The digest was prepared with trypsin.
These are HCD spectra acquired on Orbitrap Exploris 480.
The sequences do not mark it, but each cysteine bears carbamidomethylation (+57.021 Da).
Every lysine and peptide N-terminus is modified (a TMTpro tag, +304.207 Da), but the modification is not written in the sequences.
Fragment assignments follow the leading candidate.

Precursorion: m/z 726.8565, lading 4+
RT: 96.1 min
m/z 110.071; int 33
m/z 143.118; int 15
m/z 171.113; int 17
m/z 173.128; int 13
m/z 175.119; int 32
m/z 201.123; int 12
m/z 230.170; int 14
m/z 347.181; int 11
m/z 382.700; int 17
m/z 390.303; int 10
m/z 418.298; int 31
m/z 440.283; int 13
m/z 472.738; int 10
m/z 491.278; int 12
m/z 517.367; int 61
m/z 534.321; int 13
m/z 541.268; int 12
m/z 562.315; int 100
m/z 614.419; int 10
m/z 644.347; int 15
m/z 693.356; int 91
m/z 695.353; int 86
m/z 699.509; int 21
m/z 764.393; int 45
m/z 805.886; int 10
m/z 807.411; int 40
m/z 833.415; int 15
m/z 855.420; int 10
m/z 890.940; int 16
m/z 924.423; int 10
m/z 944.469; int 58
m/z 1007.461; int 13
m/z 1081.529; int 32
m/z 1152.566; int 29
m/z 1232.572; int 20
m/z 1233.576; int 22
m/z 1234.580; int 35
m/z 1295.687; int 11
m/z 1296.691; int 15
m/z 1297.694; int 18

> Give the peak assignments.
[(110.07, "imm. H"), (143.12, "internal-VA-CO"), (171.11, "internal-VA"), (173.13, "internal-TV-CO"), (175.12, "y1"), (201.12, "internal-TV"), (472.74, "y7(2+)"), (491.28, "b2"), (534.32, "a3"), (541.27, "y8(2+)"), (562.32, "b3"), (644.35, "y5"), (693.36, "b4"), (764.39, "b5"), (805.89, "y13(2+)"), (807.41, "y6"), (855.42, "y14(2+)"), (890.94, "y15(2+)"), (924.42, "b6"), (944.47, "y7"), (1007.46, "b7-H2O"), (1081.53, "y8"), (1152.57, "y9")]

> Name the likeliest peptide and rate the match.
EGAMACTVAVEESIAHHYNNQIR
Certainty: very high
Competing matches: none in contention

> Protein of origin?
NADPH-dependent 3-demethoxyubiquinone 3-hydroxylase, mitochondrial (COQ7, Q99807), residues 132 to 154.

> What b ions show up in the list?
b2, b3, b4, b5 and b6.

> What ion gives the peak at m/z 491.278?
m/z 491.278: b2, the first 2 residues (EG), charge 1+.